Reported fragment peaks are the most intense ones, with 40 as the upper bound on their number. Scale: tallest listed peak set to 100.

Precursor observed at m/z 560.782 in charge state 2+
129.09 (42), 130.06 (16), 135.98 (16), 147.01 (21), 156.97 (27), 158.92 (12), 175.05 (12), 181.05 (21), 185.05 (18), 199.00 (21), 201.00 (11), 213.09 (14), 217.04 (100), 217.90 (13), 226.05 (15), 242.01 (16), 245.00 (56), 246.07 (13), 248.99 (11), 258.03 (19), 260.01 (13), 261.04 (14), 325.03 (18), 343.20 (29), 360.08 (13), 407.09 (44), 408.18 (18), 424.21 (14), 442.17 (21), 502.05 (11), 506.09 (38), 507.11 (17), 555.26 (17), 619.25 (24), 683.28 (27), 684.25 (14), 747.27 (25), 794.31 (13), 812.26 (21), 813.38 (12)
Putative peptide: DEEGAIVM(ox)LK
Confidence in the match: firm, 99%
Molecular formula: C47H81N11O18S; Calculated monoisotopic mass: 1119.5482 Da; Intensity explained: 46%; Backbone bonds with an ion: 7 of 9; Protein match: Spectrin beta chain, erythrocytic (SPTB, P11277); Residues: 1615-1624; Organism: Homo sapiens; Neutral mass: 1119.549 Da; Residues the ladder does not order: D1-E2, G4-A5
Fragment ions: 129.09 y1-H2O+, 147.01 y1+, 217.04 a2+, 242.01 y2-H2O+, 245.00 b2+, 260.01 y2+, 407.09 y3+, 502.05 b5+, 506.09 y4+, 507.11 y4+ isotope, 619.25 y5+, 747.27 y7+

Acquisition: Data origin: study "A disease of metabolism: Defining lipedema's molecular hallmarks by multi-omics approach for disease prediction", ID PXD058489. The sample was obtained from Homo sapiens. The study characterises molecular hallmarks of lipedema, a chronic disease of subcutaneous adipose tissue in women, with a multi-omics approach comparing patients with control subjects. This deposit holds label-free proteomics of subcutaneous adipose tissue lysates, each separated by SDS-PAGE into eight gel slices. Recorded for this sample: run type: fraction series; material: subcutaneous adipose tissue; fraction: gel slice 1. The digesting enzyme was trypsin. Spectrometer: Orbitrap Fusion Lumos. Fragments were measured at unit resolution, so match them within 0.5 m/z.